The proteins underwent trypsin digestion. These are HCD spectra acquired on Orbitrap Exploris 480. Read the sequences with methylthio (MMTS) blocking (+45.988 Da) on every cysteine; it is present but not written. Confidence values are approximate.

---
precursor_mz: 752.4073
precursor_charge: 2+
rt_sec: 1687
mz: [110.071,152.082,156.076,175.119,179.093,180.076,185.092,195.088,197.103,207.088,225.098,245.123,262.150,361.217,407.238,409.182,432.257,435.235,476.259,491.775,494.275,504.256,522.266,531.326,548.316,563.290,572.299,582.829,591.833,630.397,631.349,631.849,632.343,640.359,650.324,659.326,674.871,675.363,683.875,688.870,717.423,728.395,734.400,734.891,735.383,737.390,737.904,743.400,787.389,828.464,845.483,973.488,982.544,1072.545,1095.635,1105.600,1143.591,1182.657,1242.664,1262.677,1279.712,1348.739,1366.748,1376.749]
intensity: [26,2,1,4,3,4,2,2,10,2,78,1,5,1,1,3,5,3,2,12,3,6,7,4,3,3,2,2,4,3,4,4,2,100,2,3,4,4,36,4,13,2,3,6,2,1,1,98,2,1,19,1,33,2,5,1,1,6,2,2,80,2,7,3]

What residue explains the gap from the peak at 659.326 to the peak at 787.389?
Measured gap 128.063 versus residue mass 128.059: a match to glutamine (Q).

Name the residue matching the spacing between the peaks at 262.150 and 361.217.
A residue mass of 99.068, that of valine (V), matches the observed gap of 99.067.

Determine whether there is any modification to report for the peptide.
No, none.

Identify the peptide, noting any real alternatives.
HSPSIHQSVVAVSR (prob. 99%)

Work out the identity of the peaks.
immonium H 110.071 | y1+ 175.119 | int. SP 185.092 | a2+ 197.103 | b2-H2O+ 207.088 | b2+ 225.098 | y2-NH3+ 245.123 | y2+ 262.150 | y3+ 361.217 | b4+ 409.182 | y4+ 432.257 | int. PSIH 435.235 | y9++ 491.775 | a5+ 494.275 | b5-H2O+ 504.256 | b5+ 522.266 | y5+ 531.326 | y10++ 548.316 | b11-H2O++ 563.290 | b11++ 572.299 | y11-H2O++ 582.829 | y11++ 591.833 | y6+ 630.397 | y12-H2O++ 631.349 | y12-NH3++ 631.849 | y12++ 640.359 | int. PSIHQS 650.324 | b6+ 659.326 | y13-H2O++ 674.871 | y13-NH3++ 675.363 | y13++ 683.875 | y7+ 717.423 | precursor-H2O++ 743.400 | b7+ 787.389 | y8-NH3+ 828.464 | y8+ 845.483 | b9+ 973.488 | y9+ 982.544 | b10+ 1072.545 | y10+ 1095.635 | b11+ 1143.591 | y11+ 1182.657 | b12+ 1242.664 | y12-NH3+ 1262.677 | y12+ 1279.712 | y13-H2O+ 1348.739 | y13+ 1366.748

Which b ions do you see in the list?
b2, b4, b5, b6, b7, b9, b10, b11 and b12.

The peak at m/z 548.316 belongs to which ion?
Identity of m/z 548.316: y10++ - the last 10 residues (IHQSVVAVSR), charge 2+.

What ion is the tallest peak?
The ion at m/z 640.359 is y12++, corresponding to the last 12 residues (PSIHQSVVAVSR), charge 2+.

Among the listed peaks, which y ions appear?
y1, y2, y3, y4, y5, y6, y7, y8, y9, y10, y11, y12 and y13.